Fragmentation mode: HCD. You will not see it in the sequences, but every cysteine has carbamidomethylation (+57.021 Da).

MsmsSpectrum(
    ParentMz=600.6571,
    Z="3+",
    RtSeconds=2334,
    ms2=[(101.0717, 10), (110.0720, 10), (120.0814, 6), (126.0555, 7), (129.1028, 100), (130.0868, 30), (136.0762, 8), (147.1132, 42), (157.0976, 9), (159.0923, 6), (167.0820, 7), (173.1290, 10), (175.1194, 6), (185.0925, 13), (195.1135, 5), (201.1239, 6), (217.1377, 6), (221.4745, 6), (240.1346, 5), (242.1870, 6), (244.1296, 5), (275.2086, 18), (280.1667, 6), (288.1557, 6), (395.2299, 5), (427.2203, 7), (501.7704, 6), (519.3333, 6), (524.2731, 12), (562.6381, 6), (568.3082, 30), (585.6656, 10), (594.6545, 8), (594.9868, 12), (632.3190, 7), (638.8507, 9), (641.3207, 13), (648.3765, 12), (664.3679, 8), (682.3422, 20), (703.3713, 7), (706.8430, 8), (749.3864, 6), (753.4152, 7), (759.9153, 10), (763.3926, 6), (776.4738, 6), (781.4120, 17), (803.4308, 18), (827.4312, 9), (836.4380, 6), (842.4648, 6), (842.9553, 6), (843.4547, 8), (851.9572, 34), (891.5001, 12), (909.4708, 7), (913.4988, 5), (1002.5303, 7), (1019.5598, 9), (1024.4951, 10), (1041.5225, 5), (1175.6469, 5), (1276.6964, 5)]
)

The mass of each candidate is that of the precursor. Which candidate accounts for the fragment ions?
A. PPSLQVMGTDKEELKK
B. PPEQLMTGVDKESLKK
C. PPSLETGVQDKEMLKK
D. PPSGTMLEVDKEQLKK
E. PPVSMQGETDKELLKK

Answer: C
Matches among the b and y ions: 11 for A, 8 for B, 24 for C, 9 for D and 8 for E.

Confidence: 99%
Annotated peaks: 101.0717 Q immonium, 129.1028 y1-H2O, 130.0868 y1-NH3, 147.1132 y1, 157.0976 internal GV, 167.0820 internal PS-H2O, 173.1290 internal SL-CO, 185.0925 internal PS, 195.1135 b2, 201.1239 internal SL, 242.1870 internal LK, 244.1296 internal DK, 275.2086 y2, 395.2299 b4, 427.2203 internal PSLE, 501.7704 y8-NH3++, 519.3333 y4, 524.2731 b5, 568.3082 y15+++, 594.6545 precursor-H2O+++, 594.9868 precursor-NH3+++, 632.3190 b12-H2O++, 638.8507 y11++, 641.3207 b12++, 648.3765 y5, 682.3422 b7, 703.3713 y12++, 706.8430 b13++, 753.4152 a8, 759.9153 y13++, 776.4738 y6, 781.4120 b8, 803.4308 y14++, 827.4312 b15++, 842.9553 y15-H2O++, 843.4547 y15-H2O++ isotope, 851.9572 y15++, 891.5001 y7, 909.4708 b9, 1002.5303 y8-NH3, 1019.5598 y8, 1024.4951 b10, 1175.6469 y10, 1276.6964 y11